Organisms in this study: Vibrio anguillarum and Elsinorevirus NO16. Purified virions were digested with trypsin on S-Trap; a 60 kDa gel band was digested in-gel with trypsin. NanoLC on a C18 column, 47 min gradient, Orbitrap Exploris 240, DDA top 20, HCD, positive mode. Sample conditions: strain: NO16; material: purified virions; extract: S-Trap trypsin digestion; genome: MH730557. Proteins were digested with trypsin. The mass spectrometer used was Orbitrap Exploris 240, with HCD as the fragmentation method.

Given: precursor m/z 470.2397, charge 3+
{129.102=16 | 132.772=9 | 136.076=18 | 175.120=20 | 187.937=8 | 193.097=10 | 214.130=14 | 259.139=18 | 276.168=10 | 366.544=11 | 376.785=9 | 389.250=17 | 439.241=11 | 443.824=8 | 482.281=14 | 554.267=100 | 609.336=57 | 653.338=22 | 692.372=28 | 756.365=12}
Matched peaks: 175.120 y1 | 276.168 y2 | 389.250 y3 | 609.336 y5 | 756.365 y6 | 214.130 b2 | 439.241 b4 | 554.267 b5 | 653.338 b6 | 259.139 y2-17 | 692.372 y6-64 | 136.076 immonium Y
Assignment: RGPQDVM[+15.9949]GYITR [99%]
Mods: oxidation on M7 | Molecular formula: C59H97N19O19S | Monoisotopic mass: 1407.6929 Da | Precursor error: +3.1 ppm | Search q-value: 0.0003 | Measured neutral mass: 1407.697 Da | Order not fixed by the main ion series: R1-G2, P3-Q4, G8-Y9